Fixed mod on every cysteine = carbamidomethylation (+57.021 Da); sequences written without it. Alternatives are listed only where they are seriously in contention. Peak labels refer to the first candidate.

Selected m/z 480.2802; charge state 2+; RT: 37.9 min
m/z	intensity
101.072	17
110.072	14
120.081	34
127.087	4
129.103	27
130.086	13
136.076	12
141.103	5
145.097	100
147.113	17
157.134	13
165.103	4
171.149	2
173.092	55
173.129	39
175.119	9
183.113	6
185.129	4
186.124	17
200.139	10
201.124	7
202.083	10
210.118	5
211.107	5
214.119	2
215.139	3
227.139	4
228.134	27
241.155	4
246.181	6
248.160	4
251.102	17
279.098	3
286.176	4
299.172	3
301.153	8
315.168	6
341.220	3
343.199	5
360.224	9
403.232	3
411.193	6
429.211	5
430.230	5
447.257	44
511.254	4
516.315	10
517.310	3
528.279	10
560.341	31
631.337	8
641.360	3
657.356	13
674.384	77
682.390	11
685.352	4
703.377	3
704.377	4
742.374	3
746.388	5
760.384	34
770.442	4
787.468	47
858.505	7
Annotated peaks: y_1 +K (147.113) | y_2 +V (246.181) | y_3 +N (360.224) | y_4 +S (447.257) | y_5 +I (560.341) | y_6 +N (674.384) | y_7 +I (787.468) | y_8 +A (858.505) | b_2 +TA (173.092) | b_3 +I (286.176) | y_1-H2O (129.103) | y_1-NH3 (130.086) | y_3-NH3 (343.199) | y_4-NH3 (430.230) | y_6-NH3 (657.356) | y_7-NH3 (770.442) | a_2 (145.097) | AI-CO internal (157.134) | AI internal (185.129) | NV-CO internal (186.124) | IN-CO internal (200.139) | SN internal (202.083) | NV internal (214.119) | IN internal (228.134) | AIN internal (299.172) | SNV internal (301.153) | NIS internal (315.168) | INI internal (341.220) | NISN internal (429.211)
Match: TAINISNVK - secure
Modifications: none
Calculated monoisotopic mass: 958.5447 Da
Precursor error: +1.1 ppm
Matched intensity: 65%
Bonds covered: 8 of 8
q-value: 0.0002
Source protein: Selenocysteine-specific elongation factor (selB, Q182I0)
Species: Clostridioides difficile
Precursor neutral mass: 958.546 Da
Residues the ladder does not order: none
Further peaks fit a co-eluting peptide: TVEDLVER [z=2] - y_1 (175.119) | b_2 (201.124) | y_3 (403.232) | y_4 (516.315) | y_5 (631.337) | y_6 (760.384)

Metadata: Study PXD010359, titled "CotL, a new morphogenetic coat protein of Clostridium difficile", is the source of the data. The sample derives from Clostridioides difficile 630. Sample details: strain: 630; material: spores; extract: total spore proteins, urea 8 M. Protein cleavage by trypsin. MS2 spectra: HCD, acquired on Q Exactive HF.